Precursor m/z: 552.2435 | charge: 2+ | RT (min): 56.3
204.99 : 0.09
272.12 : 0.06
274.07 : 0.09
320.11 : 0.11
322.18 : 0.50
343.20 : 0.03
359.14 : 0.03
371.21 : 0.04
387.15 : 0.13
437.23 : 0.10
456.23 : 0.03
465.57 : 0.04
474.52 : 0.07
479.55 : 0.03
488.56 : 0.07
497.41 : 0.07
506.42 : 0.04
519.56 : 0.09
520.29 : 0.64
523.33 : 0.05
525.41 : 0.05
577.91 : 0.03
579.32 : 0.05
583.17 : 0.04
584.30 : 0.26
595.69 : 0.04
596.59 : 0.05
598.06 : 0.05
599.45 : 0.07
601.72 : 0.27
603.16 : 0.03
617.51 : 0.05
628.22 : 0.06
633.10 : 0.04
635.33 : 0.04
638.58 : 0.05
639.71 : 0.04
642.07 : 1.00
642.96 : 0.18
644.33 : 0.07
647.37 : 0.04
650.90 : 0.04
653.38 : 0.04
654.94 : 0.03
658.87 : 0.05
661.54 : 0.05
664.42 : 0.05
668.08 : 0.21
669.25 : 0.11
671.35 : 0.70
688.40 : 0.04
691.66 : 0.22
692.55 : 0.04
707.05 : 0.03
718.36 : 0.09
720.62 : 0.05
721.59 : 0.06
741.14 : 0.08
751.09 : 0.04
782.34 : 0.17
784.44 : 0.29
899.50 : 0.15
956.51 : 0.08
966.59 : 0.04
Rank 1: M[Oxidation]GS[Formyl]ISFDFR
Match probability: 90%
Lower-ranked matches: n/a
Chemical formula: C48H70N12O16S
Monoisotopic mass: 1102.4753 Da
Matched intensity: 42%
Bond coverage: 7 of 8
Observed mass: 1102.472 Da
Peak assignments: y2 at 322.18, y3 at 437.23, y4 at 584.30, y5 at 671.35, y6 at 784.44, y7 at 899.50, y8 at 956.51, b2 at 204.99, b3 at 320.11, b5 at 520.29, b7 at 782.34, y5-H2O at 653.38

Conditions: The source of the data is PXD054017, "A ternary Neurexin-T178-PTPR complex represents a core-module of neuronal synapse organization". Organisms in this study: Mus musculus and Rattus norvegicus. Experimental condition: material: brain membrane fraction; treatment: affinity purification with anti-NRX3; method: Orbitrap Elite, CID top10. The proteins were cleaved with trypsin. Method used for fragmentation: CID. MS2 resolution: low (0.5 m/z tolerance).